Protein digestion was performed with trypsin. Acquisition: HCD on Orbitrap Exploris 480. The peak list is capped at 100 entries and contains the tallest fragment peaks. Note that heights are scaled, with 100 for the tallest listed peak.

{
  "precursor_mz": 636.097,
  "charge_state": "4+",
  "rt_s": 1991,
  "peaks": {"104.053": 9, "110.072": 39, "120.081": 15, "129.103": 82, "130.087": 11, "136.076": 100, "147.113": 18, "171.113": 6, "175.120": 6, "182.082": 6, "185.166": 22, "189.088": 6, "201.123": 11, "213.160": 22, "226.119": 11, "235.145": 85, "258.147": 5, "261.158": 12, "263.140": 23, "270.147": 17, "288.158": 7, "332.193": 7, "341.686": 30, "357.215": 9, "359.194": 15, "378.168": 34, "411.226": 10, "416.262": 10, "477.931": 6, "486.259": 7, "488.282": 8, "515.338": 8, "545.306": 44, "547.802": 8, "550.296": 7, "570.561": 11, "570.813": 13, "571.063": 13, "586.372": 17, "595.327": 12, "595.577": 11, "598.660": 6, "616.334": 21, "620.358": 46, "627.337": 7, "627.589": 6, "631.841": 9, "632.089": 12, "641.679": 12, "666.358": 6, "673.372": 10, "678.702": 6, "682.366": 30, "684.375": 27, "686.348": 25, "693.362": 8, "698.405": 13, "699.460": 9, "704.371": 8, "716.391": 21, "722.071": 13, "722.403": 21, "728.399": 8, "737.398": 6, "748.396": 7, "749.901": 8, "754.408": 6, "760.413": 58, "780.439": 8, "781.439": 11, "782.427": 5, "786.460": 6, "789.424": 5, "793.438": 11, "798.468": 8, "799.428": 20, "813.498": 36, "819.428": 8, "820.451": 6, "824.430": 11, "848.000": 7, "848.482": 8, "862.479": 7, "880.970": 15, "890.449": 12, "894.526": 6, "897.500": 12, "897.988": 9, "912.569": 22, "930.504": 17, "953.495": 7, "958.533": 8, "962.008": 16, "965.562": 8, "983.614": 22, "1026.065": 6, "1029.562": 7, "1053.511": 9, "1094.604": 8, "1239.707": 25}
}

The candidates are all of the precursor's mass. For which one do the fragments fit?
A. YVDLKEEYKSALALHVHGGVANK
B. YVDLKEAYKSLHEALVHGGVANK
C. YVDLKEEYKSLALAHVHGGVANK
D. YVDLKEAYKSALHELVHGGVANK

Option: B; peptide: YVDLKEAYKSLHEALVHGGVANK.

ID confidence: 0.99
Annotation:
immonium H 110.072
y1-18 129.103
y1-17 130.087
immonium Y 136.076
y1 147.113
internal-VA 171.113
internal-LV-28 185.166
internal-SL 201.123
internal-LV 213.160
a2 235.145
internal-KE 258.147
y2 261.158
b2 263.140
y3 332.193
y7^2 341.686
internal-DLK 357.215
b3 378.168
y12^3 411.226
y14^3 477.931
internal-DLKE 486.259
y5 488.282
y6 545.306
y11^2 547.802
y21^4 570.561
y21^4 13C 570.813
y21^4 13C2 571.063
y22^4 595.327
y22^4 13C 595.577
y17^3 598.660
y12^2 616.334
p-17^4 631.841
p-17^4 13C 632.089
y18^3 641.679
b17^3 666.358
y7 682.366
y19^3 684.375
b19^3 704.371
y14^2 716.391
y20^3 722.071
y20^3 13C 722.403
b20^3 737.398
b6 748.396
y21^3 760.413
y15^2 780.439
y8 781.439
y22^3 793.438
b7 819.428
b14^2 824.430
b15^2 880.970
y9 894.526
y17^2 897.500
b16^2 930.504
y18-17^2 953.495
y18^2 962.008
y10 965.562
y19^2 1026.065
y11 1094.604